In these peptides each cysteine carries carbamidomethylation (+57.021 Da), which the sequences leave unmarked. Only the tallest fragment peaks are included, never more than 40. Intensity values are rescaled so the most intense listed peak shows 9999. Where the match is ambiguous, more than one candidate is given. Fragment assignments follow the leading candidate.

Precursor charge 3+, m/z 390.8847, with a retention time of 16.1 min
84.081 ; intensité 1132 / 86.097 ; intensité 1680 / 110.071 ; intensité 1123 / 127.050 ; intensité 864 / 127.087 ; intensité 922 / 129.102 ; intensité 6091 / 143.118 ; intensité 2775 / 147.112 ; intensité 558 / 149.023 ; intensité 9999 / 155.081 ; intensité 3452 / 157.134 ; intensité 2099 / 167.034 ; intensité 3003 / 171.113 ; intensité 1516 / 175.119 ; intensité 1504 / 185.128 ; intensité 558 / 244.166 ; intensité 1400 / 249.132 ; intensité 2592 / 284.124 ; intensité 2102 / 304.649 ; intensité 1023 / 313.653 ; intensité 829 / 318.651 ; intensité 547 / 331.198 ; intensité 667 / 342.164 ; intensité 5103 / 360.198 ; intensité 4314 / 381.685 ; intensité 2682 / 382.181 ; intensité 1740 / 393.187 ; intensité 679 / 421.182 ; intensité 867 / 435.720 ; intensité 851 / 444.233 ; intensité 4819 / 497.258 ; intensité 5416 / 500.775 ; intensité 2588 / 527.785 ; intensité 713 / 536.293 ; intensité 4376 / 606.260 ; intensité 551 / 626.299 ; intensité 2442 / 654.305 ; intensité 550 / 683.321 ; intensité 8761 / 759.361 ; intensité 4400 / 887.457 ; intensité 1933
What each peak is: {"147.112": "y(1)+", "244.166": "y(2)+", "331.198": "y(3)+", "759.361": "y(7)+", "887.457": "y(8)+", "444.233": "y(8)++", "500.775": "y(9)++", "536.293": "y(10)++", "171.113": "b(2)+", "129.102": "y(1)-H2O+", "435.720": "y(8)-NH3++", "527.785": "y(10)-NH3++", "143.118": "a(2)+", "84.081": "imm K-NH3", "86.097": "imm L/I"}
Proposed peptide: VAIKGNQESPK
Match confidence: confident
Elemental formula: C50H87N15O17; Precursor error: -7.0 ppm; Matched intensity: 36%; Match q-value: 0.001; Protein match: Fibronectin (FN1, P02751); Location: 1067-1077; Organism: Homo sapiens; Specificity: one end was not made by the enzyme; Order not fixed by the main ion series: G5-E8

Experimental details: Sample: Homo sapiens. The digesting enzyme was trypsin. Fragmentation mode: HCD.